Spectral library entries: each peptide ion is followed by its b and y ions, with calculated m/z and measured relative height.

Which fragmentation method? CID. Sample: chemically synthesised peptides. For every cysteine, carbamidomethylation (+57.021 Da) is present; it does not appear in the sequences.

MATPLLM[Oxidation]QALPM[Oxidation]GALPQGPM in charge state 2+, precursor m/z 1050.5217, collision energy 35
529.244 34 y5
627.353 2 b6
642.328 9 y6
770.387 2 y8
774.389 2 b7
902.447 3 b8
973.485 9 b9
1014.475 100 y10
1086.569 54 b10
1127.559 12 y11
1198.596 2 y12
1326.654 3 y13
1330.657 2 b12
1458.715 5 b14
1473.690 3 y14
1571.799 32 b15
1586.774 2 y15
1796.911 1 y17
1853.932 1 b18

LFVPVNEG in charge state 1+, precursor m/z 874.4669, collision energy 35
319.125 3 y3
457.281 2 b4
515.246 100 y5
556.349 4 b5
614.314 13 y6
670.392 5 b6
761.383 1 y7
799.435 31 b7

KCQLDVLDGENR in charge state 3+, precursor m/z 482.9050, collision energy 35
265.641 2 b4^2+
289.133 6 b2
295.630 12 y5^2+
323.155 4 b5^2+
352.172 20 y6^2+
372.689 24 b6^2+
401.706 7 y7^2+
417.191 2 b3
418.204 7 y3
429.231 100 b7^2+
459.220 8 y8^2+
475.226 40 y4
515.255 9 b9^2+
530.276 4 b4
579.777 5 b10^2+
590.253 86 y5
636.798 2 b11^2+
645.302 16 b5
703.337 13 y6
744.371 59 b6
802.405 2 y7
857.455 6 b7

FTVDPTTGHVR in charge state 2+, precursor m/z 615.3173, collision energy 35
175.119 4 y1
249.123 10 b2
274.187 4 y2
285.161 3 y5^2+
348.192 2 b3
384.212 26 y7^2+
411.246 5 y3
441.725 11 y8^2+
463.219 31 b4
468.268 13 y4
478.727 3 b9^2+
491.259 26 y9^2+
528.261 6 b10^2+
541.783 19 y10^2+
560.271 4 b5
569.315 15 y5
661.319 3 b6
670.363 6 y6
762.367 2 b7
767.416 100 y7
819.388 3 b8
882.443 34 y8
956.447 3 b9
981.511 18 y9
1055.516 9 b10
1082.559 2 y10

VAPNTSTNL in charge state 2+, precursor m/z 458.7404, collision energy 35
171.113 8 b2
246.145 10 y2
347.193 15 y3
382.208 10 b4
434.225 87 y4
483.256 100 b5
535.272 13 y5
570.288 21 b6
671.336 10 b7
746.368 18 y7
785.379 26 b8

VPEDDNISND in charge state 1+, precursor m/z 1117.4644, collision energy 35
441.198 6 b4
556.225 20 b5
562.247 2 y5
670.268 25 b6
677.274 6 y6
783.352 100 b7
792.301 3 y7
870.384 12 b8
921.343 6 y8
984.427 54 b9
1018.396 40 y9

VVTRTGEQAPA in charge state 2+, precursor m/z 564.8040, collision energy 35
187.108 26 y2
199.144 1 b2
258.145 5 y3
386.203 2 y4
436.235 2 b8^2+
456.293 3 b4
465.736 3 y9^2+
471.754 16 b9^2+
515.246 2 y5
520.280 14 b10^2+
557.341 1 b5
614.362 2 b6
673.315 2 y7
743.405 4 b7
829.416 1 y8
871.463 12 b8
930.464 8 y9
942.500 100 b9

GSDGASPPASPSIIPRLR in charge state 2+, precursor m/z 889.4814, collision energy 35
541.357 3 y4
603.870 2 y11^2+
652.396 18 y12^2+
654.441 2 y5
695.912 4 y13^2+
731.430 1 y14^2+
740.321 1 b9
759.941 100 y15^2+
767.525 1 y6
817.455 5 y16^2+
827.353 2 b10
854.557 1 y7
860.971 2 y17^2+
951.610 5 y8
1038.642 2 y9
1206.732 2 y11
1237.606 1 b14
1303.784 2 y12
1603.844 4 b17